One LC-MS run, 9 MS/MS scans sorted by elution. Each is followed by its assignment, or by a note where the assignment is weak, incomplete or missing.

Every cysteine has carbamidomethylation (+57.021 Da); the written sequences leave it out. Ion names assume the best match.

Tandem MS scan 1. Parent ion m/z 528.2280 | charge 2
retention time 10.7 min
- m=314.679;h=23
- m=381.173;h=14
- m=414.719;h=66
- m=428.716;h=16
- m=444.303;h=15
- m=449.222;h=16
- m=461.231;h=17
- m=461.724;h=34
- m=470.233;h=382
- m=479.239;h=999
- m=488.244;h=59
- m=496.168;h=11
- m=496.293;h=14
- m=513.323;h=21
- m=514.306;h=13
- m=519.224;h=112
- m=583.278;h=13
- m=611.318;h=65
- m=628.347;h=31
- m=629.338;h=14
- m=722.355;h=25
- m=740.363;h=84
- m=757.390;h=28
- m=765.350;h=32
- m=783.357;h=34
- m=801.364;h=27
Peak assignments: 444.303 (y3 +LRR); 513.323 (y4-H3PO4); 628.347 (y5-H3PO4); 314.679 (y5-H3PO4²⁺); 757.390 (y6-H3PO4); 414.719 (y7-H3PO4²⁺); 783.357 (b7-H3PO4); 479.239 (precursor-H3PO4²⁺); 519.224 (precursor-H2O²⁺)
Matches:
* EAEDS[Phospho]LRR [high]

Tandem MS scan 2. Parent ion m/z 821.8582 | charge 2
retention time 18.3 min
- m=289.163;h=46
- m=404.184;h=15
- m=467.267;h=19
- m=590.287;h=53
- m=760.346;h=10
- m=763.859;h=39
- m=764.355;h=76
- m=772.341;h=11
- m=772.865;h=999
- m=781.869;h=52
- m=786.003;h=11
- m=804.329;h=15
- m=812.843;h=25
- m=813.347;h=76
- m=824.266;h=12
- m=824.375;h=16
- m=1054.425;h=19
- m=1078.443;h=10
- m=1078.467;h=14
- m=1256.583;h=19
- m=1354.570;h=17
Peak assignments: 289.163 (y2 +NR); 404.184 (y3 +D); 590.287 (y5 +SV); 1078.467 (y9); 1354.570 (b11); 467.267 (b4-H3PO4); 1256.583 (b11-H3PO4); 772.865 (precursor-H3PO4²⁺); 812.843 (precursor-H2O²⁺); 813.347 (precursor-NH3²⁺)
Matches:
* RQIS[Phospho]EETESVDNR [fairly high]

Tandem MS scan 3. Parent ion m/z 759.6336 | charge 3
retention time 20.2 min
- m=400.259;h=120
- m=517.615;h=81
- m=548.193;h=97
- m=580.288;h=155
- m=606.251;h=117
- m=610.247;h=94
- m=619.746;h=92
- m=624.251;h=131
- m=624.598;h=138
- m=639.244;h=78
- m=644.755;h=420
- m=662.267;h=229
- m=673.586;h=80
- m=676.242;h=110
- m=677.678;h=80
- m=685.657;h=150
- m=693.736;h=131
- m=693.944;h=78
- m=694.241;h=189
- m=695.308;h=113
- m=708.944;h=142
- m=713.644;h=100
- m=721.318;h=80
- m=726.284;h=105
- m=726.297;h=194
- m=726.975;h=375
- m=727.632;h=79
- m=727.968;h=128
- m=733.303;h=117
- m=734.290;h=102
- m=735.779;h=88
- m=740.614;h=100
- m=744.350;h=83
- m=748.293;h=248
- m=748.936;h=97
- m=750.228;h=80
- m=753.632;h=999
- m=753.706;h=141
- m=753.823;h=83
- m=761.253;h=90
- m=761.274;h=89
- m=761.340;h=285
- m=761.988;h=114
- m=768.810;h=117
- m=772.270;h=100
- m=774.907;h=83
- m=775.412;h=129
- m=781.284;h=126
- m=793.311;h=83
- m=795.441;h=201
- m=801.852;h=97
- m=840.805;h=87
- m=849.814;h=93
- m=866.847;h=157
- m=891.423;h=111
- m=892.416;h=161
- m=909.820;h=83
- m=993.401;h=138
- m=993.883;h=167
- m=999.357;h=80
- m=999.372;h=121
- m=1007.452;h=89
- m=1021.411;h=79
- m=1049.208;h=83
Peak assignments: 695.308 (y6); 891.423 (y8 +PV); 866.847 (y15²⁺); 662.267 (y17³⁺ +DH); 676.242 (b5); 610.247 (b10²⁺); 693.736 (b11²⁺ +S[Phospho]); 772.270 (b6-H2O); 644.755 (b11-H3PO4²⁺); 840.805 (b14-NH3²⁺); 726.975 (precursor-H3PO4³⁺); 753.632 (precursor-H2O³⁺); 694.241 (b11²⁺ isotope)
Matches:
* EYDHMNGSRES[Phospho]PVDCSVSK [fairly high]
* EYDHMNGS[Phospho]RESPVDCSVSK [very low]
Same sequence; the site is what is uncertain.

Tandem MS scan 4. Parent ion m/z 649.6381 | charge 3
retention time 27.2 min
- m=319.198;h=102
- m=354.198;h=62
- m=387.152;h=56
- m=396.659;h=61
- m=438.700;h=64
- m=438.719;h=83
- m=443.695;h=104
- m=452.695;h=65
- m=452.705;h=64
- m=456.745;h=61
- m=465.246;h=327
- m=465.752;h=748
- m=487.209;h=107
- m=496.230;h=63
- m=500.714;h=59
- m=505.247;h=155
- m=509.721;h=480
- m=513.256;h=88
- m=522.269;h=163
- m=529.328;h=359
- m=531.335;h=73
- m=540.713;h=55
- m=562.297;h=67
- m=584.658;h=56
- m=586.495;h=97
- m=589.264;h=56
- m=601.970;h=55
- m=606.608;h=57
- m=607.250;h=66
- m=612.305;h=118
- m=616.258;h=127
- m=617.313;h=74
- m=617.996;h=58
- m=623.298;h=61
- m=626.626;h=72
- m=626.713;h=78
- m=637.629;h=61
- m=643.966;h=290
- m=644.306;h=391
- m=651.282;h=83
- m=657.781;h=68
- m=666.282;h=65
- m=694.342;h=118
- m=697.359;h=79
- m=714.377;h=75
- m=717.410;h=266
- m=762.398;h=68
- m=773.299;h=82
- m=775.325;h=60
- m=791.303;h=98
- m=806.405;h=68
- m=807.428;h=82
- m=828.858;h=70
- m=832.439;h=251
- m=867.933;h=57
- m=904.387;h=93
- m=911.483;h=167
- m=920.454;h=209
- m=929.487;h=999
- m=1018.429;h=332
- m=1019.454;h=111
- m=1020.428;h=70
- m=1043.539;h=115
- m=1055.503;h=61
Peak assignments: 319.198 (y3 +TAK); 529.328 (y5 +PI); 717.410 (y7 +TS); 832.439 (y8 +D); 929.487 (y9 +P); 465.246 (y9²⁺); 1043.539 (y10 +N); 522.269 (y10²⁺); 791.303 (b7); 904.387 (b8 +L); 452.705 (b8²⁺); 1018.429 (b9 +N); 509.721 (b9²⁺); 666.282 (b12²⁺ +PDT); 911.483 (y9-H2O); 513.256 (y10-H2O²⁺); 773.299 (b7-H2O); 387.152 (b7-H2O²⁺); 806.405 (b8-H3PO4); 443.695 (b8-H2O²⁺); 920.454 (b9-H3PO4); 500.714 (b9-H2O²⁺); 607.250 (b11-NH3²⁺); 643.966 (precursor-NH3³⁺); 644.306 (precursor-NH3³⁺ isotope)
Matches:
* KSHSS[Phospho]PSLNPDTSPITAK [low]
* KSHS[Phospho]SPSLNPDTSPITAK [very low]
* KS[Phospho]HSSPSLNPDTSPITAK [very low]
Same sequence; the site is what is uncertain.

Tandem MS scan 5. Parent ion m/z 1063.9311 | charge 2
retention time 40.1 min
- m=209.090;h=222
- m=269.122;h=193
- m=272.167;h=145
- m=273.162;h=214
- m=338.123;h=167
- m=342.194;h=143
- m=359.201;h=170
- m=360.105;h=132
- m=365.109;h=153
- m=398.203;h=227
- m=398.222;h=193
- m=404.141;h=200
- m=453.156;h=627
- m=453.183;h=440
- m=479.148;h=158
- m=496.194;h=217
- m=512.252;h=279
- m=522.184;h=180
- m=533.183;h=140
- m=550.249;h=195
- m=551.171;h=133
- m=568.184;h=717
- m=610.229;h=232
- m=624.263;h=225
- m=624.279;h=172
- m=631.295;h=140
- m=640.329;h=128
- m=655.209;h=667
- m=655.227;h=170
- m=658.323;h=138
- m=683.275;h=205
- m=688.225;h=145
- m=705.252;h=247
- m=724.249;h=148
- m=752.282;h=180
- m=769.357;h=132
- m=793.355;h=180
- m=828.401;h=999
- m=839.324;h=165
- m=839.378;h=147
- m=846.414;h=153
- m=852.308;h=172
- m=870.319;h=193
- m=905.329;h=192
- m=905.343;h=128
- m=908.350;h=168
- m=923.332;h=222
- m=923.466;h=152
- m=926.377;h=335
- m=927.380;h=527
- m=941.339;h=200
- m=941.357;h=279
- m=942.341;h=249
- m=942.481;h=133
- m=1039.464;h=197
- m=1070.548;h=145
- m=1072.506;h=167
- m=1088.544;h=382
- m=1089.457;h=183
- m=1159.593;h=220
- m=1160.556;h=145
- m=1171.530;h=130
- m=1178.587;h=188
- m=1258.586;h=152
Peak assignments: 272.167 (y2 +PR); 496.194 (y4 +GS[Phospho]); 610.229 (y5 +N); 926.377 (y8 +STQ); 1039.464 (y9 +I); 209.090 (b2 +[Gln->pyro-Glu]-QP); 453.156 (b4 +ED); 568.184 (b5 +D); 655.227 (b6 +S); 870.319 (b8 +SQ); 941.357 (b9 +A); 398.222 (y4-H3PO4); 512.252 (y5-H3PO4); 828.401 (y8-H3PO4); 908.350 (y8-H2O); 1088.544 (y10-H3PO4); 1159.593 (y11-H3PO4); 551.171 (b5-NH3); 724.249 (b7-H2O); 852.308 (b8-H2O); 923.332 (b9-H2O); 360.105 (internal EDD)
Matches:
* [Gln->pyro-Glu]-QPEDDSSQAFISTQNGS[Phospho]PR [high]

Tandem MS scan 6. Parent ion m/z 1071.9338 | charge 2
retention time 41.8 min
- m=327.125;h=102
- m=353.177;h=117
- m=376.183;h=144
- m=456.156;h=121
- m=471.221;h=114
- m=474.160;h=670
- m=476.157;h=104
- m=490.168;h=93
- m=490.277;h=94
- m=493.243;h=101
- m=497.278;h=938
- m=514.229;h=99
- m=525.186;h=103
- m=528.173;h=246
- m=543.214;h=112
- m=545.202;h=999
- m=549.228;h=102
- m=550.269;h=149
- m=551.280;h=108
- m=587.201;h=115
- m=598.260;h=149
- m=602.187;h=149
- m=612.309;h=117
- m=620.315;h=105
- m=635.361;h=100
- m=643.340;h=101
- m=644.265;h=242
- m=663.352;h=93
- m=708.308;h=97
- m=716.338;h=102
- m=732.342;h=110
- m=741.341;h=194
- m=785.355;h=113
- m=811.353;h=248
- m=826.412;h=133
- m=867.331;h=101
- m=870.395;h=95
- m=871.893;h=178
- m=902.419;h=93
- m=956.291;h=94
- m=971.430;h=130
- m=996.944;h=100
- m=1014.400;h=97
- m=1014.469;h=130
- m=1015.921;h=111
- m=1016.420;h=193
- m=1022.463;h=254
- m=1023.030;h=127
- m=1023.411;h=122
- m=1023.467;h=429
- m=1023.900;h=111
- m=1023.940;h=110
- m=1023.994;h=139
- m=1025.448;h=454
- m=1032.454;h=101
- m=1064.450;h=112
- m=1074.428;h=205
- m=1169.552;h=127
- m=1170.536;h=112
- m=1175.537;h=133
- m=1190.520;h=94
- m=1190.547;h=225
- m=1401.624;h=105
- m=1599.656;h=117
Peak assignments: 497.278 (y5); 612.309 (y6 +D); 741.341 (y7 +E); 870.395 (y8 +E); 971.430 (y9 +T); 1169.552 (y11 +PT); 474.160 (b4); 545.202 (b5 +A); 644.265 (b6 +V); 1401.624 (y13-H3PO4); 871.893 (y17-H3PO4²⁺); 456.156 (b4-H2O); 528.173 (b5-NH3); 1074.428 (b10-H3PO4)
Matches:
* [Acetyl]-MENGAVYS[Phospho]PTTEEDPGPAR [high]

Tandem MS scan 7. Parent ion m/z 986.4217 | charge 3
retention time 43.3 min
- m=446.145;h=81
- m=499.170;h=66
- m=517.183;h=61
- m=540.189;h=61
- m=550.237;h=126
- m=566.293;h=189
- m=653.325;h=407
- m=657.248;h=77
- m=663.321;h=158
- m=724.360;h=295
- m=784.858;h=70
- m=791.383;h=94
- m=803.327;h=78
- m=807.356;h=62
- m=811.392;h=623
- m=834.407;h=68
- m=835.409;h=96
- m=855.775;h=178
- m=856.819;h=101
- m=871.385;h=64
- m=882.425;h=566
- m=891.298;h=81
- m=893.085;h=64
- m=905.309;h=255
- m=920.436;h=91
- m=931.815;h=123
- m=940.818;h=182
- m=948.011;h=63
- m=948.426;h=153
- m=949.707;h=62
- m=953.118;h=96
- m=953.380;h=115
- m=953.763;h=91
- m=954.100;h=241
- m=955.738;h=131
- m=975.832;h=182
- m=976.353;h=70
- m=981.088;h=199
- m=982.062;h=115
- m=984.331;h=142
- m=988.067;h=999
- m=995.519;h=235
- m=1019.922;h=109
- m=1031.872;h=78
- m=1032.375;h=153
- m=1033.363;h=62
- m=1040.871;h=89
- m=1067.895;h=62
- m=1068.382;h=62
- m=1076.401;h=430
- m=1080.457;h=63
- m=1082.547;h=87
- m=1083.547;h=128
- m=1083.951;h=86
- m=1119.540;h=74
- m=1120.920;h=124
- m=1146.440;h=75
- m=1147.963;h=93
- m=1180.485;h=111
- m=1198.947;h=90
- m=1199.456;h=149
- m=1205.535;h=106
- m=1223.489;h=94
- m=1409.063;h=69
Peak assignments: 550.237 (y4); 663.321 (y5 +L); 791.383 (y6 +Q); 784.858 (y13²⁺); 1019.922 (b17²⁺); 1083.951 (b18²⁺ +Q); 540.189 (b5-H3PO4); 803.327 (b13-H2O²⁺); 871.385 (b15-H3PO4²⁺); 953.763 (precursor-H3PO4³⁺); 954.100 (precursor-H3PO4³⁺ isotope)
Matches:
* S[Phospho]DPEELREPQQSFSEAQQQLCNTR [medium]
* SDPEELREPQQSFS[Phospho]EAQQQLCNTR [very low]
* SDPEELREPQQS[Phospho]FSEAQQQLCNTR [very low]
Same sequence; the site is what is uncertain.

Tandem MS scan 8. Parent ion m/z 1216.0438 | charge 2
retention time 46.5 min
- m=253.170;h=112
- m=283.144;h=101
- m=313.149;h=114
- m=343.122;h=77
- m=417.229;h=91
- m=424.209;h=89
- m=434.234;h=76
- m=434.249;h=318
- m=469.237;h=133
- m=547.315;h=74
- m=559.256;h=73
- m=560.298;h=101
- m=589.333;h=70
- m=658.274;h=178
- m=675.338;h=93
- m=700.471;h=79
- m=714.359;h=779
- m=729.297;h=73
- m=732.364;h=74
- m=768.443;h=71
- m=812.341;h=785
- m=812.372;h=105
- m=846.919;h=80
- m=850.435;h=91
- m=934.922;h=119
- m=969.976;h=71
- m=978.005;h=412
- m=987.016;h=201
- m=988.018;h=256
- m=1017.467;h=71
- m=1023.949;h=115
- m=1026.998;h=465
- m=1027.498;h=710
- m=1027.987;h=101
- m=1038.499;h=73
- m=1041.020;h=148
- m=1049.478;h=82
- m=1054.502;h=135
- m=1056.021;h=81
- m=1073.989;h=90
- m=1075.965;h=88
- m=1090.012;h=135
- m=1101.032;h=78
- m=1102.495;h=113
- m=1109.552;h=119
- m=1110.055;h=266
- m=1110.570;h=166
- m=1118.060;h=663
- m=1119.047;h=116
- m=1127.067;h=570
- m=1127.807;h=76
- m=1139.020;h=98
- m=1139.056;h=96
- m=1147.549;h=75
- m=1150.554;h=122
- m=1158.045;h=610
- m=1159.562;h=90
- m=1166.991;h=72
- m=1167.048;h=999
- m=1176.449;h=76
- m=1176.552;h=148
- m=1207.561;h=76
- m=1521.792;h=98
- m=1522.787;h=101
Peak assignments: 1159.562 (y10); 1521.792 (y14); 1026.998 (y18²⁺); 1139.020 (y20²⁺ +GS[Phospho]); 729.297 (b7); 969.976 (y17-NH3²⁺); 978.005 (y18-H3PO4²⁺); 1090.012 (y20-H3PO4²⁺); 812.341 (b8-H3PO4); 1167.048 (precursor-H3PO4²⁺); 1027.498 (y18²⁺ isotope); 1522.787 (y14 isotope)
Matches:
* GPGS[Phospho]PPRT[Phospho]PPAPGPPSFEEQLR [low]

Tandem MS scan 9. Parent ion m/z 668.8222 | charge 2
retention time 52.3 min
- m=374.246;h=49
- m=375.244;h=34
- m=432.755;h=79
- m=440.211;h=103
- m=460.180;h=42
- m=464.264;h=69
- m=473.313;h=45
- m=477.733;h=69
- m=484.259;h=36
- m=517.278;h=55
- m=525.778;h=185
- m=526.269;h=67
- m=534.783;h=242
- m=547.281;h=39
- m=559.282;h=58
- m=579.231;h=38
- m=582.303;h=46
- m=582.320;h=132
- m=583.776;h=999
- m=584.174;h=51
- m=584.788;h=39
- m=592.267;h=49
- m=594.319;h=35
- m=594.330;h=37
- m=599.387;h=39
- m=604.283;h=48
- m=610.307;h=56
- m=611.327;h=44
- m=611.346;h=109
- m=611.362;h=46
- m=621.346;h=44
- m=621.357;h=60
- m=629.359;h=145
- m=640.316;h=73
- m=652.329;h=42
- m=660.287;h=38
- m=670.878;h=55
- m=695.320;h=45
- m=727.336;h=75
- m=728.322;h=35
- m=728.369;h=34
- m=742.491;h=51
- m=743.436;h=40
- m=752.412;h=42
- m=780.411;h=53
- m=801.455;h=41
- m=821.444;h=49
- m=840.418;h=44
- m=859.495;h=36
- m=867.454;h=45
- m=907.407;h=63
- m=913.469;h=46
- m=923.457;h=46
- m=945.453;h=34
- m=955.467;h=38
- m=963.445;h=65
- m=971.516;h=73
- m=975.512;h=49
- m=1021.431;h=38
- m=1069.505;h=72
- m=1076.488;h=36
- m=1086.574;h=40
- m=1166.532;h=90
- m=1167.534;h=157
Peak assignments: 374.246 (y3 +LNK); 473.313 (y4 +V); 727.336 (y6 +S[Phospho]S); 840.418 (y7 +I); 477.733 (y8²⁺ +N); 1069.505 (y9 +D); 1166.532 (y10 +P); 583.776 (y10²⁺); 640.316 (y11²⁺ +L); 1076.488 (b10); 629.359 (y6-H3PO4); 971.516 (y9-H3PO4); 534.783 (y10-H3PO4²⁺); 440.211 (internal LPDN)
Matches:
* GLPDNIS[Phospho]SVLNK [medium]
* GLPDNISS[Phospho]VLNK [very low]
Same sequence; the site is what is uncertain.

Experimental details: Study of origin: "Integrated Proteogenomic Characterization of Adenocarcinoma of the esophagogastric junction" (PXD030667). Sample from Homo sapiens. Proteolytic enzyme: trypsin. Measurements were performed with autoflex as the instrument.